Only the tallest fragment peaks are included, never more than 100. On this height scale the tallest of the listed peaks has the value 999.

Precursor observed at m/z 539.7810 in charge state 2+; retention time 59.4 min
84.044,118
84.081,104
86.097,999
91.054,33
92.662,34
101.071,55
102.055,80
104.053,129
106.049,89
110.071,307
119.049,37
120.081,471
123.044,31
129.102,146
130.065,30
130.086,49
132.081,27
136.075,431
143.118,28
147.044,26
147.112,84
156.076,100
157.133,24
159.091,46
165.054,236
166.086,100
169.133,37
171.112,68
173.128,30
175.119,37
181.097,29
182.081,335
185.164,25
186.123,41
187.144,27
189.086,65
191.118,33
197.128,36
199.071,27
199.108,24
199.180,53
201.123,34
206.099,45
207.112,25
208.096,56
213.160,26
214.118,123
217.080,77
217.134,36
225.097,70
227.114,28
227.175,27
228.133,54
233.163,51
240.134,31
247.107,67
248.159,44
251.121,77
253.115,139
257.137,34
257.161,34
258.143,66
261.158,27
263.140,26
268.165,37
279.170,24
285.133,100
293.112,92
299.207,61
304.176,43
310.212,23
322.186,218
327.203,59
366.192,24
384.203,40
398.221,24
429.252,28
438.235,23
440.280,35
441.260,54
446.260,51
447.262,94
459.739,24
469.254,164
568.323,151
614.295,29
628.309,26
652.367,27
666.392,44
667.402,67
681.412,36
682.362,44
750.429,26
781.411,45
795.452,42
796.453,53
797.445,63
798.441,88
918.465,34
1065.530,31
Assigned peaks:
| m/z | ion |
|---|---|
| 182.081 | y1 |
| 322.186 | b3 |
| 469.254 | b4 |
| 568.323 | b5 |
| 681.412 | b6 |
| 293.112 | y2-18 |
| 304.176 | b3-18 |
| 750.429 | b7-18 |
| 157.133 | a2 |
| 441.260 | a4 |
| 173.128 | internal-IS-28 |
| 185.164 | internal-VI-28 |
| 189.086 | internal-SE-28 |
| 199.071 | internal-SE-18 |
| 201.123 | internal-IS |
| 213.160 | internal-VI |
| 217.080 | internal-SE |
| 257.137 | internal-HF-28 |
| 285.133 | internal-HF |
| 384.203 | internal-HFV |
| 398.221 | internal-LHF |
| 447.262 | internal-FVIS |
| 84.044 | imm E-18 |
| 86.097 | imm L/I |
| 102.055 | imm E |
| 110.071 | imm H |
| 120.081 | imm F |
| 136.075 | imm Y |
Call: ALHFVISEY
Conf.: 0.98
Modifications: none; Monoisotopic mass: 1077.5495 Da; Explained intensity: 52%; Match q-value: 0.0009; From protein: Cystatin-SA (CST2, P09228); Observed mass: 1077.547 Da; Specificity: one end was not made by the enzyme; Stretches of unproven order: A1-H3, S7-E8

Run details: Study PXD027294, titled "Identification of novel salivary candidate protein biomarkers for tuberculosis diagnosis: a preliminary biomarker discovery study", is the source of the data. Organism: Homo sapiens. The sample: material: saliva. Digestion was done with trypsin. MS2 spectra: HCD, acquired on Q Exactive.